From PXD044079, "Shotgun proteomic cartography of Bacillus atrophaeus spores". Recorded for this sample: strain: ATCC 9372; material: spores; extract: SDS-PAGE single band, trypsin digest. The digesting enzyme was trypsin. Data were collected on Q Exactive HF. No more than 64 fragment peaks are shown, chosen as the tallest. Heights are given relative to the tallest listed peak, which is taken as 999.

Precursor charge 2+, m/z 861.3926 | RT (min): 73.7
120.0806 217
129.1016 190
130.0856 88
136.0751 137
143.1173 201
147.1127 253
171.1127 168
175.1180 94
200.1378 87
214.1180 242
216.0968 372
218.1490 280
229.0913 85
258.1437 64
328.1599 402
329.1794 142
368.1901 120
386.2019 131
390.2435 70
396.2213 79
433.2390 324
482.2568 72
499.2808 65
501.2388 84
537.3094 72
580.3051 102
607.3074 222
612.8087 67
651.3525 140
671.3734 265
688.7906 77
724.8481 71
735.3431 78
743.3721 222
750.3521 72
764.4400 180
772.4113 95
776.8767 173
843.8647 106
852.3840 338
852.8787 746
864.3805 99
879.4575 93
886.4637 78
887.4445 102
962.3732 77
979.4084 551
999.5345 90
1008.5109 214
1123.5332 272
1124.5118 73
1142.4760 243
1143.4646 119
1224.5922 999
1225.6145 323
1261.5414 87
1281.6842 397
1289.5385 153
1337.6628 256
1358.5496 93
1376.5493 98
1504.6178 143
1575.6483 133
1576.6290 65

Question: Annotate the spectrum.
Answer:
  852.8787 precursor-NH3++
  979.4084 b8
  852.3840 precursor-H2O++
  433.2390 y4
  218.1490 y2
  147.1127 y1
  1142.4760 b9
  743.3721 y6
  120.0806 immonium F
  129.1016 y1-H2O
  1289.5385 b10
  1504.6178 b12
  329.1794 y3-NH3
  136.0751 immonium Y
  1575.6483 b13
  580.3051 y5
  864.3805 b7
  1376.5493 b11
  1358.5496 b11-H2O
  130.0856 y1-NH3
  200.1378 y2-H2O
  1261.5414 a10
  501.2388 b4
  735.3431 b6
  962.3732 b8-NH3
  688.7906 b11++

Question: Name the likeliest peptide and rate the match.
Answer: QRSESFEDYFSQAK
Posterior probability: 98%
Next best: none
Probable co-eluting peptide: GISQITDEDINFSKR, charge 2, m/z 861.94; its peaks: b2 171.1127, y1 175.1180, b3 258.1437, b4 386.2019, y3 390.2435, y4 537.3094, y5 651.3525, y6 764.4400, y8 1008.5109, y9 1123.5332, y11 1337.6628